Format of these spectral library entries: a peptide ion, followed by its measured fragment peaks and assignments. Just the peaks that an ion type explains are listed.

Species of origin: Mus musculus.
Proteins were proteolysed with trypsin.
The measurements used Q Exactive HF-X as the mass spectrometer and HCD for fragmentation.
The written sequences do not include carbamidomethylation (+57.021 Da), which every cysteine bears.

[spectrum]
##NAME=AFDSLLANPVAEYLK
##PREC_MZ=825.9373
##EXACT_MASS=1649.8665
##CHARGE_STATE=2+
# Ion m/z	abundance	label
102.055	15	immonium E
120.081	100	immonium F
129.103	55	y1-H2O
136.076	68	immonium Y
147.113	18	y1
191.119	35	a2
219.114	25	b2
334.140	24	b3
403.163	19	b4-H2O
421.172	25	b4
423.261	15	y3
506.261	23	a5
516.247	24	b5-H2O
534.254	16	b5
552.304	13	y4
623.341	14	y5
819.462	64	y7
933.501	56	y8
1004.545	100	y9
1117.629	62	y10
P(correct): 0.99

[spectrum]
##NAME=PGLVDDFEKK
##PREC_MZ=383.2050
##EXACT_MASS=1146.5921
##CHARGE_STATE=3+
# Ion m/z	abundance	label
102.055	6	immonium E
120.081	88	immonium F
127.087	8	a2
129.102	100	y1-H2O
129.595	8	y2-NH3++
130.087	15	y1-NH3
147.113	26	y1
155.082	25	b2
268.166	25	b3
275.208	19	y2
276.164	22	y4++
333.678	9	y5++
339.240	10	a4
367.234	14	b4
386.238	13	y3-H2O
391.193	11	y6++
404.251	13	y3
440.724	7	y7++
482.261	11	b5
525.780	10	y9++
551.319	11	y4
597.288	10	b6
666.341	12	y5
781.373	22	y6
880.443	18	y7
P(correct): 0.99